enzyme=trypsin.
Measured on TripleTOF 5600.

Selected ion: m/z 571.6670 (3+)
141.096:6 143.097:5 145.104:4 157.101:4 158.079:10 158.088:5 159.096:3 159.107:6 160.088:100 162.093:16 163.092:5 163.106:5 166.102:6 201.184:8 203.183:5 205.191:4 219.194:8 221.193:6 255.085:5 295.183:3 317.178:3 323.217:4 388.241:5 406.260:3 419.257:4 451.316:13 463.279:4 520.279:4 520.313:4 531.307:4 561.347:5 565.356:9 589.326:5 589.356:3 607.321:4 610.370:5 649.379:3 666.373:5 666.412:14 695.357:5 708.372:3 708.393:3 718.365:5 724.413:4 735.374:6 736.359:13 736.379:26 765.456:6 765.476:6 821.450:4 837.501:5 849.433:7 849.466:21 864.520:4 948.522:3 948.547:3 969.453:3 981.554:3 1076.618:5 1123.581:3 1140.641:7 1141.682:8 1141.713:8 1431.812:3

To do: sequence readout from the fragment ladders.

The neutral mass is 1711.979 Da for the 3+ precursor at m/z 571.6670.

y ladder, read from the C-terminal end, beginning with water plus a proton (19.018):
y1 451.316: +432.298 = K(+304.21)
y2 565.356: +114.040 = N
y3 666.412: +101.056 = T
y4 765.476: +99.064 = V
Delta (MH+ - last y): 947.51 = an unresolved gap

Reading from the N-terminal end, the b series starts at a proton (1.007):
b1 406.260: +405.253 = T with the terminal +304.21
b2 463.279: +57.019 = G
b3 520.313: +57.034 = G
b5 736.379: +216.066 = possibly D + T, or E + S
b6 849.466: +113.087 = L/I
b7 948.522: +99.056 = V

Putting the steps together: [+304.2054]-TGG<gap 216.066>LVVTNK[+304.2054]. This is not a full sequence. L = Leu or Ile.

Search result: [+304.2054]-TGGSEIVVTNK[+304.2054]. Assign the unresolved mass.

216.066 = SE (calculated 216.075)
Whole peptide: calculated 1711.993 Da, measured 1711.979.

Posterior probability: 99%
Peak assignments:
ion	m/z
y1 +K[+304.2054]	451.32
y2 +N	565.36
y3 +T	666.41
y4 +V	765.48
b1 +[+304.2054]-T	406.26
b2 +G	463.28
b3 +G	520.31
b5 +SE	736.38
b6 +I	849.47
b7 +V	948.52
y3-NH3	649.38
b4-H2O	589.33
b5-H2O	718.37